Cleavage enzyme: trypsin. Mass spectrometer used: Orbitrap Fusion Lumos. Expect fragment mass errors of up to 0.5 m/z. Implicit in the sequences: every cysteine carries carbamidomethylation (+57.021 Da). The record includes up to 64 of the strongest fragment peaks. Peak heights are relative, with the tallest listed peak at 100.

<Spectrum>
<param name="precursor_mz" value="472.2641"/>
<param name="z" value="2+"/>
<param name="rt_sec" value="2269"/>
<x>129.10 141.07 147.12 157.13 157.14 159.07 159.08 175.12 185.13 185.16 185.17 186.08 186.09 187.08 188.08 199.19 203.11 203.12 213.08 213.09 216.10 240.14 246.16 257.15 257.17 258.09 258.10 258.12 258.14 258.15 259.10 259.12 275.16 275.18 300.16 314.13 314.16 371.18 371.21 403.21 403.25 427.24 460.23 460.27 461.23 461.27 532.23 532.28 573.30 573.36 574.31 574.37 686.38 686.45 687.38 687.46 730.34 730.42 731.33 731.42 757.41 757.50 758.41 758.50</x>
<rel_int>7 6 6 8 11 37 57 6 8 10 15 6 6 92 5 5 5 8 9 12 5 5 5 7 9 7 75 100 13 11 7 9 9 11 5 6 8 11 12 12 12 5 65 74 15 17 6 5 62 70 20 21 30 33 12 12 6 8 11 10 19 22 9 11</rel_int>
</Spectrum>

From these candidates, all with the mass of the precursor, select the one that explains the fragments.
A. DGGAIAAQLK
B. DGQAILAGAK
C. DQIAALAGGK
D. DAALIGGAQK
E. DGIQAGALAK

(D)
b and y ions matched to peaks: 1 for A, 2 for B, 2 for C, 10 for D and 1 for E.

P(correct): 0.99
Ions assigned: [(147.12, "y1"), (275.18, "y2"), (403.25, "y4"), (460.27, "y5"), (573.36, "y6"), (686.45, "y7"), (757.50, "y8"), (187.08, "b2"), (258.12, "b3"), (371.21, "b4"), (129.10, "y1-H2O"), (257.17, "y2-H2O"), (240.14, "b3-H2O"), (159.08, "a2"), (461.23, "y5 isotope"), (574.31, "y6 isotope"), (687.38, "y7 isotope"), (758.41, "y8 isotope")]